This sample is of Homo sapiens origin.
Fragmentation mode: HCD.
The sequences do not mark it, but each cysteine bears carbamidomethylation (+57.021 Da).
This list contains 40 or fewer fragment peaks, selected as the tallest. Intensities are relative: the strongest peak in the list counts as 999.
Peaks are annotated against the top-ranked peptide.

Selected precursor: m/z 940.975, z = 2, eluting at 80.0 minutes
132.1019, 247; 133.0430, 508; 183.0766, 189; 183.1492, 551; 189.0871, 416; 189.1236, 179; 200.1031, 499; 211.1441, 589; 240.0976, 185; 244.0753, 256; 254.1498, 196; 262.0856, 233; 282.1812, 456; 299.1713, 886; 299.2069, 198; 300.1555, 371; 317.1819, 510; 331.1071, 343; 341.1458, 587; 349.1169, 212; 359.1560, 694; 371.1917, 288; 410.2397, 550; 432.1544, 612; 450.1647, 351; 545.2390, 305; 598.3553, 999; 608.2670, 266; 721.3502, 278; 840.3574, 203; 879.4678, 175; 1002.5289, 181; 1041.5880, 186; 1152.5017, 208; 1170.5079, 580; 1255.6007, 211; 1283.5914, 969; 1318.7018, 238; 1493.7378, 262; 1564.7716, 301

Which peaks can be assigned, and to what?
132.1019	y(1)
189.1236	y(2)
317.1819	y(3)
598.3553	y(6)
1041.5880	y(10)
1318.7018	y(12)
189.0871	b(2)
349.1169	b(3)
450.1647	b(4)
840.3574	b(7)
1170.5079	b(10)
1283.5914	b(11)
1493.7378	b(13)
1564.7716	b(14)
299.1713	y(3)-H2O
300.1555	y(3)-NH3
371.1917	y(4)-NH3
331.1071	b(3)-H2O
432.1544	b(4)-H2O
545.2390	b(5)-H2O
1152.5017	b(10)-H2O
1255.6007	a(11)
183.1492	internal LP-CO
200.1031	internal AQ
211.1441	internal LP
244.0753	internal TC-H2O
262.0856	internal TC
282.1812	internal PLA
410.2397	internal PLAQ
133.0430	immonium C(cam)

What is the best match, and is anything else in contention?
- STCTINYSKDLPLAQGI | 99%

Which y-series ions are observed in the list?
y1, y2, y3, y6, y10 and y12.

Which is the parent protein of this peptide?
Alpha-aminoadipic semialdehyde dehydrogenase (ALDH7A1, P49419), residues 520 to 536.